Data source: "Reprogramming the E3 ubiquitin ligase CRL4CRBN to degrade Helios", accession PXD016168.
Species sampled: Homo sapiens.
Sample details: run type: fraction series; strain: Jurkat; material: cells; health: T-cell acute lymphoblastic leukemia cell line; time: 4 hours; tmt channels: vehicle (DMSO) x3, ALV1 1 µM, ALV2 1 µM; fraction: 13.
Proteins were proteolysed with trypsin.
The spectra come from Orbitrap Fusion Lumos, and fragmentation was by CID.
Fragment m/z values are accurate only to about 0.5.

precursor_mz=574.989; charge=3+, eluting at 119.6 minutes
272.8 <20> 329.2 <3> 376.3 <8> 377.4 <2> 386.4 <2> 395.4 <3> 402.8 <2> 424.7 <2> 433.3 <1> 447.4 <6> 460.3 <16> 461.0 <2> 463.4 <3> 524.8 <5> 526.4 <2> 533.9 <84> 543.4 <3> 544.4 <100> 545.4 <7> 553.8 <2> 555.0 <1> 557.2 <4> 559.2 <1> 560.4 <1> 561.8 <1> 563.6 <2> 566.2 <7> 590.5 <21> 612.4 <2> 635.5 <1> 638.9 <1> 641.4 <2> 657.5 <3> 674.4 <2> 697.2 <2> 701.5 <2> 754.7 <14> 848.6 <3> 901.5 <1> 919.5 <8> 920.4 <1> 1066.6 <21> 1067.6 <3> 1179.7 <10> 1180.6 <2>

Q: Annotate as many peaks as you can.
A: {"y1": 376.3, "y2": 447.4, "y3": 544.4, "y3²⁺": 272.8, "y4": 657.5, "y4²⁺": 329.2, "b4": 701.5, "b5": 848.6, "b6": 919.5, "b6²⁺": 460.3, "b7": 1066.6, "b7²⁺": 533.9, "b8": 1179.7, "b8²⁺": 590.5, "b7-H2O²⁺": 524.8, "y1 iso1": 377.4, "y3 iso1": 545.4, "b6 iso1": 920.4, "b7 iso1": 1067.6, "b8 iso1": 1180.6}

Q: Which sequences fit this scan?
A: [TMT6plex]-QVEDFAM[Oxidation]IPAK[TMT6plex]
Match confidence: almost certain

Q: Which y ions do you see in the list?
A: y1, y2, y3 and y4.

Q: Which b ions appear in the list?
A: b4, b5, b6, b7 and b8.